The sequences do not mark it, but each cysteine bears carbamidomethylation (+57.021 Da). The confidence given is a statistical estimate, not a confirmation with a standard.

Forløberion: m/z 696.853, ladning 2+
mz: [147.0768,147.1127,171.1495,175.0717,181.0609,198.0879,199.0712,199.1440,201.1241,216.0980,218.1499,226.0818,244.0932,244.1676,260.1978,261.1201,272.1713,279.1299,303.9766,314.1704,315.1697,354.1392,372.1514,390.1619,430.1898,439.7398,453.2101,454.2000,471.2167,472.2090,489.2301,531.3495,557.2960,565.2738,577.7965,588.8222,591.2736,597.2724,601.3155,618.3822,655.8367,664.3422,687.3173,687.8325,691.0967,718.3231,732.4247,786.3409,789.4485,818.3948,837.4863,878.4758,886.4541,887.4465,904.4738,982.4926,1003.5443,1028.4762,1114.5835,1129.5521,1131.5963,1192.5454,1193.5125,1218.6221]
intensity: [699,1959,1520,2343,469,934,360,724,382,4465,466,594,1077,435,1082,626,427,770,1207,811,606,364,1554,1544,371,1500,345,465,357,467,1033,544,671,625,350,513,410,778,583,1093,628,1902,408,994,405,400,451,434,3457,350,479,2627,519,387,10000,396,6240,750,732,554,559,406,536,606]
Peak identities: 904.4738 (y9) | 1003.5443 (y10) | 216.0980 (internal SQ) | 789.4485 (y8) | 175.0717 (b2) | 147.1127 (y1) | 372.1514 (b4-H2O) | 390.1619 (b4) | 618.3822 (y6) | 260.1978 (y2) | 244.0932 (b3-H2O) | 489.2301 (b5) | 198.0879 (internal SQ-H2O) | 1114.5835 (y11-NH3) | 147.0768 (a2) | 557.2960 (y11-H2O^2) | 1218.6221 (y12) | 1131.5963 (y11) | 531.3495 (y5) | 472.2090 (b5-NH3) | 732.4247 (y7) | 887.4465 (y9-NH3) | 430.1898 (internal SQVD) | 471.2167 (b5-H2O)
Best hit: SSSQVDGNSGTLIK
ID confidence: 99%
PTMs: none
Molecular formula: C56H97N17O24
Theoretical neutral mass: 1391.6892 Da
Protein: Family with sequence similarity 120 member C (FAM120C, A0AAA9SHG0)
Location: 1028-1041
Taxon: Bos taurus
Precursor neutral mass: 1391.691 Da

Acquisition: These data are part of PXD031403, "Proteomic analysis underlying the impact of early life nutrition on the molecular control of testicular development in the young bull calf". The sample analysed here came from Bos taurus. Sample details: material: testes parenchyma. The digesting enzyme was trypsin. MS2 spectra: HCD, acquired on Q Exactive.